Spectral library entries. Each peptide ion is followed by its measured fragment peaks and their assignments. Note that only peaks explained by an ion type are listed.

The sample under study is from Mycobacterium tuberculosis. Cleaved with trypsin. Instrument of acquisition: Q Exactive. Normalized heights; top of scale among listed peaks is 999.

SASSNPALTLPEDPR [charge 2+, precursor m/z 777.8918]
272.172 (999) <y2>
1108.594 (181) <y10>
175.118 (124) <y1>
613.295 (121) <y5>
827.438 (106) <y7>
159.076 (79) <b2>
940.517 (56) <y8>
726.369 (54) <y6>
169.096 (47) <int. PA>
246.109 (39) <b3>
429.172 (34) <b5-18>
315.128 (32) <b4-18>
228.099 (29) <b3-18>
282.183 (27) <int. PAL>
Est. probability: 0.99